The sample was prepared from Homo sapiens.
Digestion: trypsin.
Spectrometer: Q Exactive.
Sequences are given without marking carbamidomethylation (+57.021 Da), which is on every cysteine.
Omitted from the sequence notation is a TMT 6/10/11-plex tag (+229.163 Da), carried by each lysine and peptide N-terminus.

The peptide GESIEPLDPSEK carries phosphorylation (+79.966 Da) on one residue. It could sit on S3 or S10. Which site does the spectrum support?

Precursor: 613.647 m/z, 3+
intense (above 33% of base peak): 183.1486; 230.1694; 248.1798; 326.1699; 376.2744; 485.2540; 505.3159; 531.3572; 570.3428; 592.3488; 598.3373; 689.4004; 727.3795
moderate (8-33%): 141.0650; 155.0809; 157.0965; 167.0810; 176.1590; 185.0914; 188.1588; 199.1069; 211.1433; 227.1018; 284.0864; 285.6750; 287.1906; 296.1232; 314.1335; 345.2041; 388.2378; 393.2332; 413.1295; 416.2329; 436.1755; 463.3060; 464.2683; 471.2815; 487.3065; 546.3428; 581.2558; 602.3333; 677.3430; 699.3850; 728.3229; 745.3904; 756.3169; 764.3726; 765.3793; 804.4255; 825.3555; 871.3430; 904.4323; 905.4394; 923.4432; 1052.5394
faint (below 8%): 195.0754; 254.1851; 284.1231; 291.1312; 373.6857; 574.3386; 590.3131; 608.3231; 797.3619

GES[+79.9663]IEPLDPSEK, modified at S3. Ion evidence (y_3 at 592.3488, y_4 at 689.4004 and b_5 at 825.3555) fits S3, not S10.

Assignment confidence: 0.99
Ion assignments:
m/z 157.0965: int PS-CO
m/z 167.0810: int PS-H2O
m/z 183.1486: int PL-CO
m/z 185.0914: int PS
m/z 199.1069: int EP-CO
m/z 211.1433: int PL
m/z 227.1018: int EP
m/z 230.1694: cleaved tag
m/z 287.1906: b_1
m/z 296.1232: int PSE-H2O
m/z 314.1335: int PSE
m/z 326.1699: int PLD
m/z 345.2041: y_4^2
m/z 376.2744: y_1
m/z 388.2378: a_2
m/z 416.2329: b_2
m/z 485.2540: b_3-H3PO4
m/z 487.3065: y_2-H2O
m/z 505.3159: y_2
m/z 574.3386: y_3-H2O
m/z 592.3488: y_3
m/z 598.3373: b_4-H3PO4
m/z 689.4004: y_4
m/z 727.3795: b_5-H3PO4
m/z 797.3619: a_5
m/z 804.4255: y_5
m/z 825.3555: b_5
m/z 1052.5394: b_8-H3PO4